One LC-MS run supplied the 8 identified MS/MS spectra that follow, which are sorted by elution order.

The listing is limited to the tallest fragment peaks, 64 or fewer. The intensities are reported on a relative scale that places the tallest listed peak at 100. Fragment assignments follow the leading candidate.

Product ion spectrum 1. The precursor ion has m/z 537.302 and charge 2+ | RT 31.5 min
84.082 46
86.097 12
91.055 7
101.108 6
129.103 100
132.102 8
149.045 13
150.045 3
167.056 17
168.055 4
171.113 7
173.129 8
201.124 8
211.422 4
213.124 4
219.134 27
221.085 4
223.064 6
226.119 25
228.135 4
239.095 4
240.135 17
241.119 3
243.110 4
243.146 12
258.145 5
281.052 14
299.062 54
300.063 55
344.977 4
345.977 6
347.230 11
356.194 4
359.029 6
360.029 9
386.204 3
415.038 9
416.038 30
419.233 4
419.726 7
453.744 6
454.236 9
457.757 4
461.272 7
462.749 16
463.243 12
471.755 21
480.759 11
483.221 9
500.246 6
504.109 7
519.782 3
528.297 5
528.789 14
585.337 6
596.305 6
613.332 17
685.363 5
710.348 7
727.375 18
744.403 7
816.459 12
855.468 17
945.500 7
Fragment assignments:
132.102,y1
219.134,y2
347.230,y3
461.272,y4
816.459,y8
945.500,y9
258.145,b2
386.204,b4
500.246,b5
613.332,b6
727.375,b7
855.468,b8
471.755,b9++
201.124,y2-H2O
240.135,b2-H2O
241.119,b2-NH3
483.221,b5-NH3
596.305,b6-NH3
710.348,b7-NH3
419.233,b8-H2O++
419.726,b8-NH3++
462.749,b9-H2O++
463.243,b9-NH3++
101.108,a1
585.337,a6
528.297,parent-H2O++
528.789,parent-NH3++
243.110,int GAN
356.194,int GANI
84.082,K-NH3 immonium
86.097,L/I immonium
Candidate peptides: {"KEGANINKSL": "confident"}
Elemental formula: C45H80N14O16

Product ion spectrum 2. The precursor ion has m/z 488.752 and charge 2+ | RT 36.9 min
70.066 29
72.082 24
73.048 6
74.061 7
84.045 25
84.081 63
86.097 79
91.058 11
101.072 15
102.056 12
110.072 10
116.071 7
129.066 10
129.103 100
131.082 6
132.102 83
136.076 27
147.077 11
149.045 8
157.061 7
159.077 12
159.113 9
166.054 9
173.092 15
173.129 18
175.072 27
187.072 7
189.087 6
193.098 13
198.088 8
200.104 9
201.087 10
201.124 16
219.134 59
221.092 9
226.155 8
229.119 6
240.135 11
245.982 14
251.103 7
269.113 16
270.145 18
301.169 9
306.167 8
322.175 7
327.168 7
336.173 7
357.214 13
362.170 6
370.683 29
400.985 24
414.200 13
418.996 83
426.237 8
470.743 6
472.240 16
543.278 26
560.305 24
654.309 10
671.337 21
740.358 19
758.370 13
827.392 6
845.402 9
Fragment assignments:
132.102,y1
219.134,y2
306.167,y3
357.214,b3
472.240,b4
543.278,b5
671.337,b6
336.173,b6++
758.370,b7
845.402,b8
201.124,y2-H2O
240.135,b2-H2O
654.309,b6-NH3
327.168,b6-H2O++
740.358,b7-H2O
370.683,b7-H2O++
827.392,b8-H2O
414.200,b8-H2O++
72.082,V immonium
84.045,E-H2O immonium
84.081,K-NH3 immonium
86.097,L/I immonium
101.072,Q immonium
102.056,E immonium
Candidate peptides: {"KEVDAQSSL": "confident"}
Elemental formula: C40H69N11O17
Organism: Homo sapiens

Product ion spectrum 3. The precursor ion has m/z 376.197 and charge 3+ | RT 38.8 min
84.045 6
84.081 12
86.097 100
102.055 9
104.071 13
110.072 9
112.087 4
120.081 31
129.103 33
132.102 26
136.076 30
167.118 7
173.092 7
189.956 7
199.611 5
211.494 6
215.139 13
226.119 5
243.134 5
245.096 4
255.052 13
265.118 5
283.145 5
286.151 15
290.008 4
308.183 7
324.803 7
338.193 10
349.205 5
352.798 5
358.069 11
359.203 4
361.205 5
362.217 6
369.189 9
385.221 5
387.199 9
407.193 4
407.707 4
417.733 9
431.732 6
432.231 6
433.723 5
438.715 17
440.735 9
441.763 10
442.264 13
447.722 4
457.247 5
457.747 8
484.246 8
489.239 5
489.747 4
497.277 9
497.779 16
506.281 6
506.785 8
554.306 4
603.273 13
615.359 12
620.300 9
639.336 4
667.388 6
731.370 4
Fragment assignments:
132.102,y1
639.336,y5
286.151,b2
387.199,b3
603.273,b5
731.370,b6
447.722,b7++
215.139,y2-H2O
369.189,b3-H2O
438.715,b7-H2O++
489.239,b8-H2O++
359.203,a3
407.193,int DKY
84.045,E-H2O immonium
84.081,K-NH3 immonium
86.097,L/I immonium
102.055,E immonium
112.087,R-NH3 immonium
136.076,Y immonium
Candidate peptides: {"RETTDKYTL": "confident"}
Elemental formula: C48H79N13O18
Organism: Homo sapiens

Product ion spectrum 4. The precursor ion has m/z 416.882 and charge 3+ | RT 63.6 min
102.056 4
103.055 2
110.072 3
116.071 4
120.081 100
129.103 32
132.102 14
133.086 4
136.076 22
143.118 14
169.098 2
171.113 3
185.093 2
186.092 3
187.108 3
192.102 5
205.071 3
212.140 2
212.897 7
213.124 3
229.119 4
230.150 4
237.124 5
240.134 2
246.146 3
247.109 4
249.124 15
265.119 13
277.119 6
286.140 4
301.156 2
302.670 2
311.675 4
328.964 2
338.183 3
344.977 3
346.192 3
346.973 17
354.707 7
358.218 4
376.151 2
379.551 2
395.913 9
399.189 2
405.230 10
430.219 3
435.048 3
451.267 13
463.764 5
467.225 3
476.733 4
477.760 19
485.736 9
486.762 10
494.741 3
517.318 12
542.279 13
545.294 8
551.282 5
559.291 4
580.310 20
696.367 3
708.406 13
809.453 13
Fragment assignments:
132.102,y1
451.267,y3
580.310,y4
708.406,y5
354.707,y5++
809.453,y6
405.230,y6++
486.762,y7++
551.282,y8++
277.119,b2
346.192,y5-NH3++
477.760,y7-H2O++
542.279,y8-H2O++
249.124,a2
212.140,int TK-H2O
230.150,int TK
237.124,int YT-CO
247.109,int YT-H2O
265.119,int YT
102.056,E immonium
120.081,F immonium
136.076,Y immonium
Candidate peptides: {"FEYTKEYRL": "confident"}
Elemental formula: C59H85N13O17
Organism: Homo sapiens

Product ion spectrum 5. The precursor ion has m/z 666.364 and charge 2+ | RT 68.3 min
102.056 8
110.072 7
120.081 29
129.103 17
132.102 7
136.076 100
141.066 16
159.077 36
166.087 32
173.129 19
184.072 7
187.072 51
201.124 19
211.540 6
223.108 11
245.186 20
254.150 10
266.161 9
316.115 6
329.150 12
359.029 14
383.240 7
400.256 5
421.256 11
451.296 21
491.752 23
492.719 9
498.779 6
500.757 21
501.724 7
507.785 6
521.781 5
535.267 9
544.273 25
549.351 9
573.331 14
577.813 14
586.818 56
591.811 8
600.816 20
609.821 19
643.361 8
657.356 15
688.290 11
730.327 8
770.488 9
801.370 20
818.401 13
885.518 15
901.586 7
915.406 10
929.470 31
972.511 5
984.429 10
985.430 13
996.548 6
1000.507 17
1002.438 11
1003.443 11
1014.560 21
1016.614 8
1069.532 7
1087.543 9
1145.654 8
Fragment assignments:
132.102,y1
245.186,y2
901.586,y8
451.296,y8++
1016.614,y9
1145.654,y10
573.331,y10++
187.072,b2
316.115,b3
688.290,b6
801.370,b7
929.470,b8
1000.507,b9
500.757,b9++
1087.543,b10
544.273,b10++
600.816,b11++
491.752,b9-H2O++
1069.532,b10-H2O
535.267,b10-H2O++
591.811,b11-H2O++
159.077,a2
972.511,a9
657.356,parent-H2O++
400.256,int LKAS
102.056,E immonium
Candidate peptides: {"GEEDTRLKASLL": "confident"}
Elemental formula: C56H98N16O21
Organism: Homo sapiens

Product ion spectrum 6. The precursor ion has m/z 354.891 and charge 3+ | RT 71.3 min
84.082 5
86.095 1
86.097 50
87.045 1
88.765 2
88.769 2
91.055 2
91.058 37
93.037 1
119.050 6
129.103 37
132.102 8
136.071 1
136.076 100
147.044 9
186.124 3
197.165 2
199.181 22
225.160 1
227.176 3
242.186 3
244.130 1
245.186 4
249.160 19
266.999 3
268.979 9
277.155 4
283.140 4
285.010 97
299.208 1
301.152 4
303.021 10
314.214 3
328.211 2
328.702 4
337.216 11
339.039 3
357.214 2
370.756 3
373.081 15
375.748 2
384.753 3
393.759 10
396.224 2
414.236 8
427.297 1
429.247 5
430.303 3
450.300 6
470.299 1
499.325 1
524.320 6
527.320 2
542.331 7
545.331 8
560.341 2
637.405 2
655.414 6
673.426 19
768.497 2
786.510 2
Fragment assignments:
132.102,y1
245.186,y2
430.303,y4
545.331,y5
673.426,y6
337.216,y6++
786.510,y7
393.759,y7++
450.300,y8++
277.155,b2
227.176,y2-H2O
527.320,y5-H2O
655.414,y6-H2O
328.211,y6-H2O++
328.702,y6-NH3++
768.497,y7-H2O
384.753,y7-H2O++
249.160,a2
186.124,int GK
242.186,int IK
244.130,int KD
299.208,int GKL
301.152,int KDG
357.214,int IKD
414.236,int IKDG
429.247,int KDGK
470.299,int LIKD
84.082,K-NH3 immonium
86.097,L/I immonium
136.076,Y immonium
Candidate peptides: {"YLIKDGKLI": "confident"}
Elemental formula: C51H87N11O13
Organism: Homo sapiens

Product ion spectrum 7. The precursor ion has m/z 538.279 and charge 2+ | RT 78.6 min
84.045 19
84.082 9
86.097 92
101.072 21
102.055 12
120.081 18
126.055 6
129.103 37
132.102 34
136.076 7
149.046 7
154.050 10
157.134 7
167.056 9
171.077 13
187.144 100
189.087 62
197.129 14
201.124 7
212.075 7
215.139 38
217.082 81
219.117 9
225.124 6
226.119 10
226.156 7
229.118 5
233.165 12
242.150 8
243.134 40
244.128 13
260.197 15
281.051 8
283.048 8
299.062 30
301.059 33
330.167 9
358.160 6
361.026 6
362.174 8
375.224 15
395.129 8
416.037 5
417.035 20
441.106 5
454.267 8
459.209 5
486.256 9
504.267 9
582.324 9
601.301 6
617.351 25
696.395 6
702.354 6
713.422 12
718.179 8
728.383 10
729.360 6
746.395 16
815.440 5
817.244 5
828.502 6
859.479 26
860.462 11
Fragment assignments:
132.102,y1
260.197,y2
375.224,y3
504.267,y4
617.351,y5
746.395,y6
859.479,y7
217.082,b2
330.167,b3
459.209,b4
486.256,y4-H2O
728.383,y6-H2O
189.087,a2
358.160,int LED
84.045,E-H2O immonium
84.082,K-NH3 immonium
86.097,L/I immonium
102.055,E immonium
Candidate peptides: {"SELELEDKL": "confident"}
Elemental formula: C46H78N10O19
Organism: Homo sapiens

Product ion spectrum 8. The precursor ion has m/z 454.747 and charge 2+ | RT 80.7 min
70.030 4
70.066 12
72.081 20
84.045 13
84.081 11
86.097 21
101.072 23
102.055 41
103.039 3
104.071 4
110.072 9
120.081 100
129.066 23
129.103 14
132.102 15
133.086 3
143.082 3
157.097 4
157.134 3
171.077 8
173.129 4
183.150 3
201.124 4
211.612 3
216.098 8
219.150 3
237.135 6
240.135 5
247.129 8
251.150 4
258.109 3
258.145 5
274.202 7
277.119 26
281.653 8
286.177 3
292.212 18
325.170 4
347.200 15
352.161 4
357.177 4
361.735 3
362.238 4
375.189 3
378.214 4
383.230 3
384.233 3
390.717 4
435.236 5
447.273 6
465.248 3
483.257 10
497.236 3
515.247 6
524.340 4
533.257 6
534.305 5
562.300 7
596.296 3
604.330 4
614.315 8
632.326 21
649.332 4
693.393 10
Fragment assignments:
132.102,y1
247.129,y2
483.257,y4
693.393,y6
347.200,y6++
390.717,y7++
129.066,b2
216.098,b3
465.248,y4-H2O
101.072,a2
352.161,int HVD
435.236,int SPLH
447.273,int PLHV
562.300,int PLHVD
70.066,P immonium
72.081,V immonium
86.097,L/I immonium
110.072,H immonium
Candidate peptides: {"GASPLHVDL": "confident"}
Elemental formula: C40H65N11O13
Organism: Homo sapiens

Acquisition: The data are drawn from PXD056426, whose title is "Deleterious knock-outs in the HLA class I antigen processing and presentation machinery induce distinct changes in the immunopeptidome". Material from Homo sapiens was analysed. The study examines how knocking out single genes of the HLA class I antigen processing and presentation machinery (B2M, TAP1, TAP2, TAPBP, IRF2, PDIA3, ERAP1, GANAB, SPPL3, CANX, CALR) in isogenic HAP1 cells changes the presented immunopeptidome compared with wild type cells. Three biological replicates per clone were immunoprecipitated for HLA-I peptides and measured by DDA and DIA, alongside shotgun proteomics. Sample conditions: strain: HAP1; material: cultured cells; extract: HLA class I immunopeptides (W6/32 immunoprecipitation). These peptides were analyzed without prior protease digestion. Which instrument and fragmentation? Q Exactive HF and HCD.